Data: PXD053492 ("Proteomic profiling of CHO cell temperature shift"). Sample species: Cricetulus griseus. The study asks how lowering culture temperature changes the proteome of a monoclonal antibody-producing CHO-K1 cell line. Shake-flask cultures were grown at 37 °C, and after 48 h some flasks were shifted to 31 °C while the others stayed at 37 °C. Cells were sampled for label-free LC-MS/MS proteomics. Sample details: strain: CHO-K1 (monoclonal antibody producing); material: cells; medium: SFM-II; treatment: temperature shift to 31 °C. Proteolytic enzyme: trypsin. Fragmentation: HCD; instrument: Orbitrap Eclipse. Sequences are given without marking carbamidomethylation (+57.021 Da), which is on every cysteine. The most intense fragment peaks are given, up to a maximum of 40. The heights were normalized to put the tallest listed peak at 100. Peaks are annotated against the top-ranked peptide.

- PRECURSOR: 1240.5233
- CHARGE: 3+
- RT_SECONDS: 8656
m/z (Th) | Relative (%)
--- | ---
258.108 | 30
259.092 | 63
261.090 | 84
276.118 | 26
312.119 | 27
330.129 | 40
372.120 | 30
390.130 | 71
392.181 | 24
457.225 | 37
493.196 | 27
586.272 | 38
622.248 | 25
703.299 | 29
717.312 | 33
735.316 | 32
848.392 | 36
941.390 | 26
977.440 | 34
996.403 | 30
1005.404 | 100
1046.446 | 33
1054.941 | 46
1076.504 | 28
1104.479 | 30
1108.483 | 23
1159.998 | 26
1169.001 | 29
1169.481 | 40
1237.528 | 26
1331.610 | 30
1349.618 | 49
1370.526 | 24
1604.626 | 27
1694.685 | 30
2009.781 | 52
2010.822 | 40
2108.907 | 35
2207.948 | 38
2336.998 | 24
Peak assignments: 1005.404 is b17²⁺ | 261.090 is int. EM | 390.130 is int. EME | 259.092 is int. EE | 2009.781 is b17 | 1349.618 is b11 | 1054.941 is b18²⁺ | 330.129 is int. VDD | 2207.948 is b19 | 2108.907 is b18 | 1046.446 is b18-NH3²⁺ | 1331.610 is b11-H2O | 1104.479 is b19²⁺ | 1694.685 is b14 | 996.403 is b17-H2O²⁺ | 372.120 is int. EME-H2O | 258.108 is y3-H2O | 1169.001 is b20²⁺ | 493.196 is int. YVDD | 1159.998 is b20-H2O²⁺ | 276.118 is y3 | 392.181 is int. VEY | 2336.998 is b20
Proposed sequence: ELYSFAQEHLMDDDEGEVVEYVDDLLEMEEAG
Reliability: possible
Precursor neutral mass: 3718.548 Da